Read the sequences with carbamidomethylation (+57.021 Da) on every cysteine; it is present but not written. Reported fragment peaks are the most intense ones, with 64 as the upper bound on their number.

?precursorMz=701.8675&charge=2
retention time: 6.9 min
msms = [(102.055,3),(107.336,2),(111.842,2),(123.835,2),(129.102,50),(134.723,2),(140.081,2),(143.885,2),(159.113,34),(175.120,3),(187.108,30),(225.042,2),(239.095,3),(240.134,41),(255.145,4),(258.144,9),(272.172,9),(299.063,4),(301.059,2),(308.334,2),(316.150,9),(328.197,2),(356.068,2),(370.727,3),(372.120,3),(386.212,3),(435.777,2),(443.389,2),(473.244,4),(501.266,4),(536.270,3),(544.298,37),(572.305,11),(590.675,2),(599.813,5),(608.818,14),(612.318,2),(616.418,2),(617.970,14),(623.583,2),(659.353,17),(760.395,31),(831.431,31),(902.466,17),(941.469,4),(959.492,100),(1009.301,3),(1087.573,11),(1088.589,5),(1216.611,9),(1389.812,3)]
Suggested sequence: SVEKGAATSVSNPR (prob. 99%)
Modified residues: none
Elemental formula: C57H99N19O22
Calculated mass: 1401.7212 Da
Error: -0.5 ppm
Matched intensity: 78%
Cleavages seen: 12 of 13
Protein: N-acylneuraminate cytidylyltransferase (CMAS, Q8NFW8)
Position in protein: 3-16
Protein's organism: Homo sapiens
Explained peaks: 175.120: y1+, 272.172: y2+, 386.212: y3+, 473.244: y4+, 659.353: y6+, 760.395: y7+, 902.466: y9+, 959.492: y10+, 1087.573: y11+, 544.298: y11++, 1216.611: y12+, 608.818: y12++, 187.108: b2+, 316.150: b3+, 501.266: b5+, 572.305: b6+, 831.431: b9+, 255.145: y2-NH3+, 941.469: y10-H2O+, 599.813: y12-H2O++, 159.113: a2+, 240.134: EK-H2O internal, 258.144: EK internal, 328.197: KGAA internal, 102.055: E immonium

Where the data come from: Species: Homo sapiens. Sample details: material: ejaculated spermatozoa. Precursors were fragmented using HCD.